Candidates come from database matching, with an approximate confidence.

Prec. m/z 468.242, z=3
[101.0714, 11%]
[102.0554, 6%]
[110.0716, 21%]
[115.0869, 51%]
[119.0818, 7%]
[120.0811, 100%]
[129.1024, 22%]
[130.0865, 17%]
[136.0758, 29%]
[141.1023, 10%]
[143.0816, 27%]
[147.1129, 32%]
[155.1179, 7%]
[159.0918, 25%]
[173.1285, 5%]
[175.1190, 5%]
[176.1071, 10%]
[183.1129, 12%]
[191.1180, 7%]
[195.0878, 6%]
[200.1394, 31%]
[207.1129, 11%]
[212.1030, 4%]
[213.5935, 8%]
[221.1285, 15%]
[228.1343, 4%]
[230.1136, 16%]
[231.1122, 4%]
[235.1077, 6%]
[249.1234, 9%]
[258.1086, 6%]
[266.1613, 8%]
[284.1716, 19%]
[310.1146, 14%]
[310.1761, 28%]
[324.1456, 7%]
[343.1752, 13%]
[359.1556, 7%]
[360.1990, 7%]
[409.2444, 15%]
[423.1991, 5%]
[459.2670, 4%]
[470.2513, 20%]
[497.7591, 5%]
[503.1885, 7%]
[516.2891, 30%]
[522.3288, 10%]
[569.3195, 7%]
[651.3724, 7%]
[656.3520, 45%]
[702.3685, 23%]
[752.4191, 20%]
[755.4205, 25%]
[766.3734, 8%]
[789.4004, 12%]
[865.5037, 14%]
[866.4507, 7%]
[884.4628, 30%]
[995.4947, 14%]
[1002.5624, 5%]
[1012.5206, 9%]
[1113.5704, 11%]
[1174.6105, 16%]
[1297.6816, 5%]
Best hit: AAFTQEVSVWHK
Certainty: 0.99
Mods: none | Formula: C65H95N17O18 | Monoisotopic mass: 1401.7041 Da | Intensity explained: 59% | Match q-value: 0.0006 | Precursor neutral mass: 1401.704 Da | Order not shown by the fragments: none
Ion assignments:
| m/z | ion |
|---|---|
| 101.07 | immonium Q |
| 102.06 | immonium E |
| 110.07 | immonium H |
| 115.09 | a2 |
| 120.08 | immonium F |
| 129.10 | y1-H2O |
| 130.09 | y1-NH3 |
| 143.08 | b2 |
| 147.11 | y1 |
| 159.09 | immonium W |
| 212.10 | internal TQ-H2O |
| 221.13 | internal FT-CO |
| 230.11 | internal TQ |
| 231.11 | internal FT-H2O |
| 249.12 | internal FT |
| 258.11 | internal QE |
| 266.16 | y2-H2O |
| 284.17 | y2 |
| 324.15 | internal WH |
| 359.16 | internal TQE |
| 470.25 | y3 |
| 497.76 | y8-H2O 2+ |
| 569.32 | y4 |
| 656.35 | y5 |
| 755.42 | y6 |
| 866.45 | y7-H2O |
| 884.46 | y7 |
| 995.49 | y8-NH3 |
| 1012.52 | y8 |
| 1113.57 | y9 |

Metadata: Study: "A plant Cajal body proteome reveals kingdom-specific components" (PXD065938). The sample comes from Nicotiana benthamiana. The sample: material: leaf; extract: streptavidin-enriched biotinylated proteins; treatment: biotin labelling; method: Q Exactive HF, top7; pooled peak list. Peptides were generated by digestion with trypsin. Processing: isotope clusters collapsed and converted to charge 1; other peaks left as measured.